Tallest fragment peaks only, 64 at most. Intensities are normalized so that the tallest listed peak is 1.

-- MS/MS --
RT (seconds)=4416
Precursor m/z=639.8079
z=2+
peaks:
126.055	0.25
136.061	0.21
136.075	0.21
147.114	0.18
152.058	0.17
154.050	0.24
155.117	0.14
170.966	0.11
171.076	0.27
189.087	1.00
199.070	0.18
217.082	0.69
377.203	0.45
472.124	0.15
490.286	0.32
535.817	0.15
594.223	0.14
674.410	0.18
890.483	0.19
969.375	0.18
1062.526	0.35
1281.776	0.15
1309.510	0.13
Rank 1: SEGDSEAILTEK, probability 99%
Calculated mass: 1277.5987 Da; Matched intensity: 58%; Cleavages seen: 6 of 11; Source protein: Uncharacterized protein (AFUA_5G09530, Q4WUS8); Residues: 116-127; Precursor neutral mass: 1277.601 Da; Termini: one end was not made by the enzyme
Peaks accounted for: 147.114 y1; 189.087 a2; 199.070 b2-H2O; 217.082 b2; 377.203 y3; 490.286 y4; 674.410 y6; 890.483 y8; 1062.526 y10

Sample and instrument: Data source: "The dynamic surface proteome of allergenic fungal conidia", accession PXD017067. Conditions of this sample: strain: CEA10; material: resting conidia. The protease here was trypsin. Source instrument: Q Exactive.